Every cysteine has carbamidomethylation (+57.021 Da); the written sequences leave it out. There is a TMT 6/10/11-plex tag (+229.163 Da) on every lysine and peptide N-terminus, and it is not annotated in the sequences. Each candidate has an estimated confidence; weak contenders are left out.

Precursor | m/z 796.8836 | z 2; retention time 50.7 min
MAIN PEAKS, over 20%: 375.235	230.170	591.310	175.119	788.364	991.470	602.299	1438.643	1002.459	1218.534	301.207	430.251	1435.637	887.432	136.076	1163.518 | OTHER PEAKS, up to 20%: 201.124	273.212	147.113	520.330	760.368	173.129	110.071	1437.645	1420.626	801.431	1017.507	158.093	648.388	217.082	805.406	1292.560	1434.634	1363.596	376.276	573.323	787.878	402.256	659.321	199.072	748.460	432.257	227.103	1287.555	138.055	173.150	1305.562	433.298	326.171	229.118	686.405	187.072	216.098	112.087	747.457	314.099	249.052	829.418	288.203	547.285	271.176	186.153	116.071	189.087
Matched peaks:
- 175.119: y1
- 288.203: y2
- 375.235: y3
- 591.310: y5
- 805.406: y7
- 991.470: y9
- 1163.518: y11
- 1292.560: y12
- 301.207: b1
- 430.251: b2
- 602.299: b4
- 659.321: b5
- 788.364: b6
- 887.432: b7
- 1002.459: b8
- 1218.534: b10
- 1305.562: b11
- 158.093: y1-NH3
- 271.176: y2-NH3
- 1287.555: b11-H2O
- 273.212: a1
- 402.256: a2
- 760.368: a6
- 787.878: precursor-H2O^2+
- 173.129: internal SI-CO
- 187.072: internal EG
- 189.087: internal DT-CO
- 199.072: internal DT-H2O
- 201.124: internal SI
- 217.082: internal DT
- 229.118: internal EV
- 112.087: immonium R-NH3
- 230.170: whole tag
Interpretation: AEGDGEVDTDSIR
Confidence: 99%
Formula: C61[13C]4H106N17[15N]O28 | Theoretical neutral mass: 1591.7528 Da | Precursor mass error: -0.1 ppm | Explained intensity: 69% | Cleavages seen: 10 of 12 | Taxon: Drosophila melanogaster | Observed mass: 1591.753 Da

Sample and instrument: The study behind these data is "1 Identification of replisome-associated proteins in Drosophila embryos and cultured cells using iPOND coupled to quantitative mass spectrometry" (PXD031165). The sample was taken from Drosophila melanogaster. Sample conditions: extract: iPOND streptavidin pull-down of EdU-labelled nascent chromatin; multiplexed conditions: EdU pulse and thymidine chase replicates. Digestion was done with trypsin. Method used for fragmentation: HCD.